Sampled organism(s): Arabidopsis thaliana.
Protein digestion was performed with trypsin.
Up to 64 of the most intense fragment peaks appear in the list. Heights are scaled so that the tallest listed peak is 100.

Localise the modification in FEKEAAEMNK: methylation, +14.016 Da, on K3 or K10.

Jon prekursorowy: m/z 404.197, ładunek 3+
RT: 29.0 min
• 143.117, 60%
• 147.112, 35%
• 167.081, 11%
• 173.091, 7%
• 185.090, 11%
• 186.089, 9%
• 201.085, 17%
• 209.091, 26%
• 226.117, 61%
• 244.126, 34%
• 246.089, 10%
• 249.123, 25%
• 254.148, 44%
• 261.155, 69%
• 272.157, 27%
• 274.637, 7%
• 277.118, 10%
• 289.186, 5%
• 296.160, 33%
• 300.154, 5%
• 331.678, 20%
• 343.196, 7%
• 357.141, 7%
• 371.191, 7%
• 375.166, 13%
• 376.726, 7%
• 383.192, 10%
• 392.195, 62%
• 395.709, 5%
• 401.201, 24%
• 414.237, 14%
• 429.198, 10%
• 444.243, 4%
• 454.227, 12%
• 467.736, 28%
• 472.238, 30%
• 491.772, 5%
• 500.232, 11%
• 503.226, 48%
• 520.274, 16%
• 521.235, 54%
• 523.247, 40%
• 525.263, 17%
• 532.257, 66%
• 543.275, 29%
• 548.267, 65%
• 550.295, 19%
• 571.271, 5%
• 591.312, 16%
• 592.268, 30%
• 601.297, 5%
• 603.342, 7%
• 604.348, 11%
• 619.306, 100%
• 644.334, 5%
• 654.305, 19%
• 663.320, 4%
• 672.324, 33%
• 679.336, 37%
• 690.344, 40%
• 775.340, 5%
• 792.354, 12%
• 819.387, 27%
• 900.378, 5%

Localized to K3: FEK[Methyl]EAAEMNK. The modification must be on K3, not on K10, to fit y2 at 261.155, b4 at 548.267 and b5 at 619.306.

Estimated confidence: 85%
Ion assignments: 147.112 [y1]; 173.091 [internal-EA-CO]; 201.085 [internal-EA]; 244.126 [y2-NH3]; 246.089 [internal-MN]; 249.123 [a2]; 254.148 [internal-EK[Methyl]-H2O]; 261.155 [y2]; 272.157 [internal-EK[Methyl]]; 274.637 [b4²⁺]; 277.118 [b2]; 343.196 [internal-K[Methyl]EA]; 375.166 [y3-NH3]; 383.192 [internal-EK[Methyl]E-H2O]; 392.195 [y3]; 401.201 [internal-EK[Methyl]E]; 467.736 [y8²⁺]; 472.238 [internal-EK[Methyl]EA]; 503.226 [y4-H2O]; 520.274 [a4]; 521.235 [y4]; 523.247 [y9-H2O²⁺]; 532.257 [y9²⁺]; 548.267 [b4]; 591.312 [a5]; 592.268 [y5]; 601.297 [b5-H2O]; 619.306 [b5]; 690.344 [b6]; 792.354 [y7]; 819.387 [b7]